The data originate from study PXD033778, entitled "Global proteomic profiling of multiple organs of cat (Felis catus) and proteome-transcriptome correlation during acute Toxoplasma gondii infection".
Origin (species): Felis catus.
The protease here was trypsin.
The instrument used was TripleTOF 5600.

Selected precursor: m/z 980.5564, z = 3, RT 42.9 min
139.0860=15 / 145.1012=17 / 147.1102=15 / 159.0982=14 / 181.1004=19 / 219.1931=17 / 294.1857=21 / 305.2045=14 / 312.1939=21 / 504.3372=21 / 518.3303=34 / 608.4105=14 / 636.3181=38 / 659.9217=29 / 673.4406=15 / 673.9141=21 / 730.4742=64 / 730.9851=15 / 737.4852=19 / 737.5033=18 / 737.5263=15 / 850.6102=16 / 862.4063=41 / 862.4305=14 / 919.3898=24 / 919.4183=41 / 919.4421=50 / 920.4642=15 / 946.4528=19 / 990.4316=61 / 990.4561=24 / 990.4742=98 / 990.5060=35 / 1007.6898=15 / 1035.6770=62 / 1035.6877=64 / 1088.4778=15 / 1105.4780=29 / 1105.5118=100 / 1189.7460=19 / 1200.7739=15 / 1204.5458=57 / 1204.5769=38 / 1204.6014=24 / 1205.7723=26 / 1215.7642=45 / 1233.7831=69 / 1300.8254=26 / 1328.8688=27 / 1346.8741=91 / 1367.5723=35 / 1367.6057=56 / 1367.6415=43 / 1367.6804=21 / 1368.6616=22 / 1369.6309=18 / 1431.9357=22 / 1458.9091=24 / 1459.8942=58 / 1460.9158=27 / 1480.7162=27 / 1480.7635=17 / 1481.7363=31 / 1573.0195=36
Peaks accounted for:
- y5, 636.3181
- y7, 862.4063
- y8, 919.4421
- y9, 990.4742
- y10, 1105.4780
- y11, 1204.5769
- y12, 1367.6415
- y13, 1480.7162
- b1, 737.5033
- b2, 850.6102
- b4, 1035.6770
- b6, 1233.7831
- b7, 1346.8741
- b8²⁺, 730.4742
- b9, 1573.0195
- y10-NH3, 1088.4778
- b6-H2O, 1215.7642
- b7-H2O, 1328.8688
- a4, 1007.6898
- int. PTL, 312.1939
Likeliest peptide: [iTRAQ8plex]-K[iTRAQ8plex]IGQPTLLLYVDAGPETMTQR
Reliability: almost certain
Other contenders: -
Elemental formula: C117[13C]14H219N33[15N]2O38S; Calculated monoisotopic mass: 2938.6411 Da; Mass error: +2.1 ppm; Matched intensity: 41%; Organism: Felis catus; Neutral mass: 2938.647 Da; Order not shown by the fragments: G3-Q4, P5-T6, P15-E16, T17-R21